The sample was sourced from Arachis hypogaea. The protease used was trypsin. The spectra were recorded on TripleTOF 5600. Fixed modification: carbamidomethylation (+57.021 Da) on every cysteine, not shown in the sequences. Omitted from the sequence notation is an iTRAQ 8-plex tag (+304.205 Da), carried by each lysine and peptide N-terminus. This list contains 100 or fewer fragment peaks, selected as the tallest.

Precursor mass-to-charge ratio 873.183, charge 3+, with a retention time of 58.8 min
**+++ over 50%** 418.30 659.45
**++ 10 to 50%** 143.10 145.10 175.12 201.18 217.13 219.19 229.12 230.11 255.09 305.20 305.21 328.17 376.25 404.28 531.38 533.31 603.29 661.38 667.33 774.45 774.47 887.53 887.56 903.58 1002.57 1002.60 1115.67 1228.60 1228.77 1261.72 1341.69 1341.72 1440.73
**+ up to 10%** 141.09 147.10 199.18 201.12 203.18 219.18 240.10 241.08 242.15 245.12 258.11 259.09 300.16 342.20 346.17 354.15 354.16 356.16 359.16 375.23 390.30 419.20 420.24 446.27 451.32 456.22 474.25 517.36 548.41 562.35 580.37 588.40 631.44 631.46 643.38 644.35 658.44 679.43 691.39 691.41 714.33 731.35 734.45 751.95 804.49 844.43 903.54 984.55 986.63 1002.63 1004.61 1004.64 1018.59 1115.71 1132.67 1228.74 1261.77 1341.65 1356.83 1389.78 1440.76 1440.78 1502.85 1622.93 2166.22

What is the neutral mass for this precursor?
That works out to 2616.527 Da: (m/z − 1.00728) × 3.

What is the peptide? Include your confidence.
ILQPFTQEQLIDLLQSASLR
Confidence in the match: very high, 99%

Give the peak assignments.
375.23 [y3], 446.27 [y4], 533.31 [y5], 661.38 [y6], 774.45 [y7], 887.53 [y8], 1002.57 [y9], 1228.74 [y11], 418.30 [b1], 531.38 [b2], 659.45 [b3], 903.58 [b5], 1004.61 [b6], 1132.67 [b7], 1261.72 [b8], 1389.78 [b9], 1502.85 [b10], 644.35 [y6-NH3], 984.55 [y9-H2O], 390.30 [a1], 631.44 [a3], 328.17 [PFT-H2O internal], 346.17 [PFT internal], 359.16 [TQE internal], 305.21 [whole tag]

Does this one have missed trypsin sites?
Count: 0.

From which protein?
RRM domain-containing protein (Ahy_B03g063115, A0A444ZWB2), residues 37 to 56.

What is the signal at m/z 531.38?
m/z 531.38: b2, the first 2 residues (IL), charge 1+.

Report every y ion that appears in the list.
y3, y4, y5, y6, y7, y8, y9 and y11.